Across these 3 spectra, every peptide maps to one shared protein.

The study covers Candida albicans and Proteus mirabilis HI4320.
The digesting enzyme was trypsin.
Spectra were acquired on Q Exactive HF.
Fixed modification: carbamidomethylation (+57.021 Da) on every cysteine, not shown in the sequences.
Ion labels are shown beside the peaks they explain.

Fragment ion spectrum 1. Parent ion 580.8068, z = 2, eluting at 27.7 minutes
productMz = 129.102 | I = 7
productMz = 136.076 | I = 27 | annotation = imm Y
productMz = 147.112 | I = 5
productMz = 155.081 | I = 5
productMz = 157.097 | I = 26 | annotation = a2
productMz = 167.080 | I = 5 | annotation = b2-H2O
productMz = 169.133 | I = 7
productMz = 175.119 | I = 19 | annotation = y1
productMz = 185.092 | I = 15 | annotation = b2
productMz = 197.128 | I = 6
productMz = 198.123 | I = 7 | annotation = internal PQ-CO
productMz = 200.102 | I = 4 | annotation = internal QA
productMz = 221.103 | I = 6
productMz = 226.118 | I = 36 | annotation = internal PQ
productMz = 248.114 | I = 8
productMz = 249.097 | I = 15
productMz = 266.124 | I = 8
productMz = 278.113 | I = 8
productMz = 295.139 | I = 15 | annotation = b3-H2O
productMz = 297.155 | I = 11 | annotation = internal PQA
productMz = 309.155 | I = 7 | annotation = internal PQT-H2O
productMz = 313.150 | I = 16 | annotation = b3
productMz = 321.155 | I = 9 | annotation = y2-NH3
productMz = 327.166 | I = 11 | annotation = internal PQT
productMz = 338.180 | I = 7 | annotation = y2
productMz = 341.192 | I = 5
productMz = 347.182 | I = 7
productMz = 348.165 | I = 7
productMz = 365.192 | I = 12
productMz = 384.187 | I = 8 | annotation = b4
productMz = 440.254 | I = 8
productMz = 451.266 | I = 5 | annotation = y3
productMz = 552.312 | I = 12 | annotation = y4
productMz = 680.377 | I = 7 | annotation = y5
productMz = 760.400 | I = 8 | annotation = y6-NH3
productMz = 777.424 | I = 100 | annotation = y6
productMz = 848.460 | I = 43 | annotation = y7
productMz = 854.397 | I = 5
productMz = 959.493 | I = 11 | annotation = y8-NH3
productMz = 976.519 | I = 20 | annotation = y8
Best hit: SPQAPQTIYR
Match confidence: very strong

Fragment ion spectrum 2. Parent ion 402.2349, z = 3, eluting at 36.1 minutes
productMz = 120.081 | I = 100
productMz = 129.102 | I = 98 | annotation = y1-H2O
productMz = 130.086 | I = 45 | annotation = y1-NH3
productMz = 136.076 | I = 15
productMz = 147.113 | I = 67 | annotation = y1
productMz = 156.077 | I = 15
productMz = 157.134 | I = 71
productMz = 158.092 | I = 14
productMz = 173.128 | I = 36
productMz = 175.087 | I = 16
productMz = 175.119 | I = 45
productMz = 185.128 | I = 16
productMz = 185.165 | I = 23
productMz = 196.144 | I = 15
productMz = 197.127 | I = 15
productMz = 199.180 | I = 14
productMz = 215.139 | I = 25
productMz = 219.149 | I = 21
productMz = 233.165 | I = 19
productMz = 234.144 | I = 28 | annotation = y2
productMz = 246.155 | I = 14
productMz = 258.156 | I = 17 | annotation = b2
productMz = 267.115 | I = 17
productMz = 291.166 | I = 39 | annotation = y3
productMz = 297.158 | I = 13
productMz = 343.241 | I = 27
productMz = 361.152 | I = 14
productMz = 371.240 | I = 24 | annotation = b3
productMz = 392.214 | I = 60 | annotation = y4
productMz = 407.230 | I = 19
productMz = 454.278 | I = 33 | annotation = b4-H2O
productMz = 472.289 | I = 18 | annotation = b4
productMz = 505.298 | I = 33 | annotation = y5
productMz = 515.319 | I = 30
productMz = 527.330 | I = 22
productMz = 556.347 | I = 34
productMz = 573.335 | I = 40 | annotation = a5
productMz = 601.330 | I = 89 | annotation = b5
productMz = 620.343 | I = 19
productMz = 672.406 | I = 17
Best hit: RTITEVLTGSK
Match confidence: very strong

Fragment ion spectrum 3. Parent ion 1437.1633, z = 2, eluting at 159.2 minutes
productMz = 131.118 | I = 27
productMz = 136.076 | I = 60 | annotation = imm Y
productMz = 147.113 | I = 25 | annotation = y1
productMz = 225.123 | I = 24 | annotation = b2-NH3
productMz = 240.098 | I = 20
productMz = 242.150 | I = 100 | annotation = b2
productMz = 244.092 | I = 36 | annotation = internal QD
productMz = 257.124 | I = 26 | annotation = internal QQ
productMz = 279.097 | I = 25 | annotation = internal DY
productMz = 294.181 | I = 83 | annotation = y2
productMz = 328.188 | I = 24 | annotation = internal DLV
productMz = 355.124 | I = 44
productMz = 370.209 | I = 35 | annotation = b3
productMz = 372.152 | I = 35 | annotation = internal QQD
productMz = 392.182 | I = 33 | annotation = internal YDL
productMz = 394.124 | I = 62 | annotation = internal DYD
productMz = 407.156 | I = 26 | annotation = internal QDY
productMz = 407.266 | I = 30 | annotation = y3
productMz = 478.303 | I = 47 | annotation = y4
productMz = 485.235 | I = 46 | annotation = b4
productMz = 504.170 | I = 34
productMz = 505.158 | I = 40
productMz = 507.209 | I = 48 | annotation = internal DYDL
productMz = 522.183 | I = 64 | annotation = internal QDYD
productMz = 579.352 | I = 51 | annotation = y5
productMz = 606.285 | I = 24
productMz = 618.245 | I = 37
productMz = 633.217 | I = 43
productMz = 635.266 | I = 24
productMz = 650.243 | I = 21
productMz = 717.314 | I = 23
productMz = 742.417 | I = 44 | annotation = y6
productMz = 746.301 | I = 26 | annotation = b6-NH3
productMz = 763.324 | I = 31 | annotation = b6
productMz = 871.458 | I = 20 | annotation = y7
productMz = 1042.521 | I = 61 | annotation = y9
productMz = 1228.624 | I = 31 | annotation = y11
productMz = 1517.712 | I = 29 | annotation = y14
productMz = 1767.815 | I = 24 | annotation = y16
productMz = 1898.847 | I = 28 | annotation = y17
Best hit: LQQDYDLVMSYSSDSVGNEYTAIFK
Match confidence: very strong

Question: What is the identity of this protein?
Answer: Conjugal transfer protein (pilX8, B1VJ53, Proteus mirabilis).

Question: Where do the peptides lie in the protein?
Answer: LQQDYDLVMSYSSDSVGNEYTAIFK (113-137), SPQAPQTIYR (138-147), RTITEVLTGSK (181-191).

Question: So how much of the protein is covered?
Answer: 46 of 235 residues covered (20%).